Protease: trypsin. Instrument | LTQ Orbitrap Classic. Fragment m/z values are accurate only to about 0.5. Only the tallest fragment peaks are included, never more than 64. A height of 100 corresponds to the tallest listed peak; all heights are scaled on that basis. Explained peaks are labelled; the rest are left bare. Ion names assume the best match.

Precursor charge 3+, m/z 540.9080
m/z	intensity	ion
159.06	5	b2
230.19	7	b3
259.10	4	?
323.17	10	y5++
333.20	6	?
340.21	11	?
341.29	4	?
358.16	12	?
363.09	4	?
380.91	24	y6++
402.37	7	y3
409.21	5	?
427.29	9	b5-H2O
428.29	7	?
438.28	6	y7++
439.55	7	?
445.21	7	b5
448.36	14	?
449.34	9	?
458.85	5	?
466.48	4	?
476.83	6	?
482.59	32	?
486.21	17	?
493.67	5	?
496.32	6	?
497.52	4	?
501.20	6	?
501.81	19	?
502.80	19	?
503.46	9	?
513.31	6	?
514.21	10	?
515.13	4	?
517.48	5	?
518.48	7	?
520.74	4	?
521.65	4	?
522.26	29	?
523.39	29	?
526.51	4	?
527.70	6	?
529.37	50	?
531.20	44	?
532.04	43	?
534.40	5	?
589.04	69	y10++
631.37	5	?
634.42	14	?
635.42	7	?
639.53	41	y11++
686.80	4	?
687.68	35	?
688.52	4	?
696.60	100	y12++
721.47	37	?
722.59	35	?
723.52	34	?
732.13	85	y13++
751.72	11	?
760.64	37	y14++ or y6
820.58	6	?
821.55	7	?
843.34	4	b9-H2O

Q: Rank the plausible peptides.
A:
  TGANTGDEDDKDLNR | 0.99

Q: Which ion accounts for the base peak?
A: m/z: 696.60 | Ion: y12++ | Description: the last 12 residues (NTGDEDDKDLNR), charge 2+

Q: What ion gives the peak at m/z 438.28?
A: That's y7++ at m/z 438.28, in other words the last 7 residues (DDKDLNR), charge 2+.